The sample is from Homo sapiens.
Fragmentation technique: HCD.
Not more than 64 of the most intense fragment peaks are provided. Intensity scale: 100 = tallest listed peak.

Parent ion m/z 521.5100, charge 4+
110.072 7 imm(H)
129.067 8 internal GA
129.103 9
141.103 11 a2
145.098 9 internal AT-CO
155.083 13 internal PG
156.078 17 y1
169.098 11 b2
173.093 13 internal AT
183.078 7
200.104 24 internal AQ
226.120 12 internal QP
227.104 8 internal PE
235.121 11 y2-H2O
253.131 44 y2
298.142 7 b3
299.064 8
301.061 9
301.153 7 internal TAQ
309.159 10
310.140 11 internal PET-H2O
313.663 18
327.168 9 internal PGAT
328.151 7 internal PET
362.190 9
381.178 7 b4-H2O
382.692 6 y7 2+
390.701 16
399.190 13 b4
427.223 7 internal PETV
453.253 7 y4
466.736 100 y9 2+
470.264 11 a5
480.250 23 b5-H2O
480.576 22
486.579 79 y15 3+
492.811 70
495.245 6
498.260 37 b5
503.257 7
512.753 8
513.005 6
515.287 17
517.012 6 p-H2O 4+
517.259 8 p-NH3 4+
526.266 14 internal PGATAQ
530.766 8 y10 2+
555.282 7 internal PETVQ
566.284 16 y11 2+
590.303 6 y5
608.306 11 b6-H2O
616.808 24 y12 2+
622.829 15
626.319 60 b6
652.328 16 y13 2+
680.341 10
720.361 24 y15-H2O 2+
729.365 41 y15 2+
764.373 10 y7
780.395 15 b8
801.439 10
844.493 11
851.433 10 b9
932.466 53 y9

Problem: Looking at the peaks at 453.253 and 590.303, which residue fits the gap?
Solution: Measured gap 137.050 versus residue mass 137.059: a match to histidine (H).

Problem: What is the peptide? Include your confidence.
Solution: APETVQPGATAQPASSHSLPH
Confidence: probable
Other candidates: none

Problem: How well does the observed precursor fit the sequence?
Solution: Calculated m/z 521.5105 implies an error of -1.0 ppm.

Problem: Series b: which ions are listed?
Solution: b2, b3, b4, b5, b6, b8 and b9.

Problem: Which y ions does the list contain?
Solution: y1, y2, y4, y5, y7, y9, y10, y11, y12, y13 and y15.

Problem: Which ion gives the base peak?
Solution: m/z: 466.736 | Ion: y9 2+ | Description: the last 9 residues (PASSHSLPH), charge 2+